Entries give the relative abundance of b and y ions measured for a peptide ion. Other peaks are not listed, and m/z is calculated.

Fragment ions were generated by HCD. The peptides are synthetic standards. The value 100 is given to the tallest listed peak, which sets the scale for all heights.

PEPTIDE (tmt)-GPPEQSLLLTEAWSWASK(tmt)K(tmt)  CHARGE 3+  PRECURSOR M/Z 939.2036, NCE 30
<peaks>
287.192 : 6% [b1]
376.276 : 12% [y1]
410.786 : 3% [y3²⁺]
446.305 : 2% [y4²⁺]
539.345 : 5% [y5²⁺]
582.861 : 12% [y6²⁺]
610.340 : 4% [b4]
675.900 : 6% [y7²⁺]
711.419 : 9% [y8²⁺]
733.534 : 2% [y2]
738.398 : 3% [b5]
775.940 : 2% [y9²⁺]
820.566 : 9% [y3]
825.430 : 5% [b6]
826.464 : 9% [y10²⁺]
883.006 : 5% [y11²⁺]
891.603 : 10% [y4]
938.514 : 100% [b7]
1039.606 : 3% [y14²⁺]
1051.599 : 11% [b8]
1077.682 : 10% [y5]
1103.635 : 4% [y15²⁺]
1164.714 : 23% [y6]
1216.683 : 2% [y17²⁺]
1220.667 : 6% [b18²⁺]
1265.209 : 9% [y18²⁺]
1265.730 : 12% [b10]
1350.793 : 9% [y7]
1394.773 : 3% [b11]
1421.831 : 5% [y8]
1465.810 : 5% [b12]
1651.921 : 5% [y10]
</peaks>

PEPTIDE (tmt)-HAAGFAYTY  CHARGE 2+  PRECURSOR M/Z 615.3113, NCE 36
<peaks>
182.081 : 29% [y1]
283.129 : 33% [y2]
283.666 : 31% [b4²⁺]
357.200 : 36% [b5²⁺]
367.229 : 30% [b1]
392.719 : 19% [b6²⁺]
438.266 : 29% [b2]
509.303 : 29% [b3]
566.325 : 92% [b4]
713.393 : 100% [b5]
784.430 : 97% [b6]
947.494 : 12% [b7]
</peaks>

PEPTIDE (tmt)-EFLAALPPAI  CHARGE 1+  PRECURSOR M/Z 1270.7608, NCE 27
<peaks>
300.192 : 2% [y3]
359.213 : 1% [b1]
397.245 : 21% [y4]
506.281 : 2% [b2]
619.365 : 5% [b3]
690.402 : 10% [b4]
761.440 : 42% [b5]
874.524 : 100% [b6]
971.576 : 3% [b7]
1139.666 : 1% [b9]
</peaks>

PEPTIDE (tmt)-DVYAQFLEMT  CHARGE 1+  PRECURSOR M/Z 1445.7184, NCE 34
<peaks>
251.106 : 1% [y2]
345.197 : 51% [b1]
444.266 : 58% [b2]
607.329 : 73% [b3]
678.366 : 68% [b4]
806.425 : 100% [b5]
953.493 : 63% [b6]
1066.577 : 32% [b7]
1195.620 : 37% [b8]
1326.660 : 5% [b9]
</peaks>

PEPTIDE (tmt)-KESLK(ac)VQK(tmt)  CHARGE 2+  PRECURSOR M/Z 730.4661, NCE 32
<peaks>
376.276 : 100% [y1]
487.308 : 11% [b2]
504.334 : 22% [y2]
603.403 : 14% [y3]
857.529 : 14% [b5]
956.598 : 7% [b6]
1084.656 : 20% [b7]
1102.667 : 7% [y7]
</peaks>

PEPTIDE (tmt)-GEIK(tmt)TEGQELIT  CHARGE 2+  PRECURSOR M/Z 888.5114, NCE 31
<peaks>
233.150 : 2% [y2]
287.192 : 1% [b1]
416.234 : 5% [b2]
529.318 : 2% [b3]
558.837 : 14% [b6²⁺]
587.348 : 4% [b7²⁺]
651.377 : 17% [b8²⁺]
715.898 : 98% [b9²⁺]
772.440 : 100% [b10²⁺]
828.982 : 46% [b11²⁺]
886.576 : 1% [b4]
1116.667 : 1% [b6]
</peaks>

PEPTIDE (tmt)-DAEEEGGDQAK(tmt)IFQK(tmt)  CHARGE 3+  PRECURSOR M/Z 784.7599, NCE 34
<peaks>
345.197 : 100% [b1]
376.276 : 73% [y1]
416.234 : 37% [b2]
504.334 : 48% [y2]
545.277 : 69% [b3]
561.376 : 11% [y5²⁺]
596.895 : 12% [y6²⁺]
651.403 : 81% [y3]
660.924 : 45% [y7²⁺]
674.319 : 57% [b4]
718.437 : 5% [y8²⁺]
746.948 : 3% [y9²⁺]
764.487 : 50% [y4]
775.459 : 15% [y10²⁺]
794.896 : 50% [b11²⁺]
803.362 : 45% [b5]
839.980 : 8% [y11²⁺]
851.438 : 18% [b12²⁺]
860.383 : 16% [b6]
904.501 : 8% [y12²⁺]
917.405 : 13% [b7]
924.973 : 8% [b13²⁺]
969.023 : 5% [y13²⁺]
989.002 : 7% [b14²⁺]
1004.541 : 13% [y14²⁺]
1032.432 : 96% [b8]
1121.745 : 9% [y5]
1160.490 : 30% [b9]
1192.782 : 4% [y6]
1231.528 : 23% [b10]
1549.910 : 3% [y10]
</peaks>

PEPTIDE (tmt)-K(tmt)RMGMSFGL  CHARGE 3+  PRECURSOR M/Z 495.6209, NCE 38
<peaks>
132.102 : 81% [y1]
189.123 : 72% [y2]
294.218 : 2% [b1²⁺]
336.192 : 4% [y3]
372.268 : 6% [b2²⁺]
466.299 : 8% [b4²⁺]
531.819 : 23% [b5²⁺]
575.335 : 100% [b6²⁺]
587.428 : 3% [b1]
648.870 : 42% [b7²⁺]
677.380 : 69% [b8²⁺]
</peaks>

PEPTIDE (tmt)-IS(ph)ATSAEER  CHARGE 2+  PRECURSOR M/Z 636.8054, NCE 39
<peaks>
175.119 : 100% [y1]
304.162 : 53% [y2]
343.254 : 38% [b1]
433.204 : 4% [y3]
504.241 : 5% [y4]
510.253 : 3% [b2]
591.273 : 11% [y5]
692.321 : 9% [y6]
763.358 : 21% [y7]
969.449 : 3% [b7]
</peaks>

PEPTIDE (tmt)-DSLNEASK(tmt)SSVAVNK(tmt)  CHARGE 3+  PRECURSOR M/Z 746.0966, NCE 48
<peaks>
345.197 : 100% [b1]
376.276 : 35% [y1]
432.229 : 78% [b2]
490.319 : 30% [y2]
545.313 : 34% [b3]
589.387 : 13% [y3]
652.367 : 3% [b8²⁺]
659.356 : 42% [b4]
660.424 : 8% [y4]
689.427 : 2% [y9²⁺]
695.883 : 4% [b9²⁺]
739.399 : 5% [b10²⁺]
788.399 : 35% [b5]
859.436 : 16% [b6]
933.557 : 4% [y7]
946.468 : 9% [b7]
</peaks>

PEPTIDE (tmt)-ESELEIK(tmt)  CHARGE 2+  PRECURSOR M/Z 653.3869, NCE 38
<peaks>
359.213 : 73% [b1]
376.276 : 100% [y1]
446.245 : 27% [b2]
489.360 : 68% [y2]
575.287 : 68% [b3]
618.402 : 35% [y3]
688.371 : 41% [b4]
731.486 : 28% [y4]
817.414 : 82% [b5]
860.529 : 9% [y5]
930.498 : 26% [b6]
947.561 : 29% [y6]
</peaks>

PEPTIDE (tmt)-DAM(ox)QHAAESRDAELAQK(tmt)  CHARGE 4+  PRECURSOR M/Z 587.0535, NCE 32
<peaks>
252.671 : 2% [y2²⁺]
345.197 : 13% [b1]
376.276 : 33% [y1]
414.697 : 17% [b5²⁺]
416.234 : 26% [b2]
450.216 : 8% [b6²⁺]
485.734 : 2% [b7²⁺]
486.560 : 3% [b11³⁺]
504.334 : 32% [y2]
550.256 : 3% [b8²⁺]
552.295 : 11% [y13³⁺]
553.253 : 7% [b13³⁺]
563.270 : 21% [b3]
575.371 : 33% [y3]
590.947 : 4% [b14³⁺]
614.627 : 2% [b15³⁺]
623.851 : 28% [y9²⁺]
667.672 : 1% [y16³⁺]
688.456 : 8% [y4]
691.328 : 28% [b4]
723.891 : 80% [y11²⁺]
759.410 : 100% [y12²⁺]
817.498 : 3% [y5]
827.939 : 19% [y13²⁺]
829.376 : 9% [b13²⁺]
885.918 : 4% [b14²⁺]
888.535 : 6% [y6]
891.968 : 3% [y14²⁺]
921.436 : 2% [b15²⁺]
1003.562 : 5% [y7]
</peaks>

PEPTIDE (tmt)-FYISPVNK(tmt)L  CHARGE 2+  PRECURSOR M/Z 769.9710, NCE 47
<peaks>
377.239 : 100% [b1]
489.360 : 10% [y2]
540.302 : 56% [b2]
603.403 : 12% [y3]
653.386 : 15% [b3]
702.471 : 2% [y4]
740.418 : 9% [b4]
799.524 : 10% [y5]
886.556 : 4% [y6]
</peaks>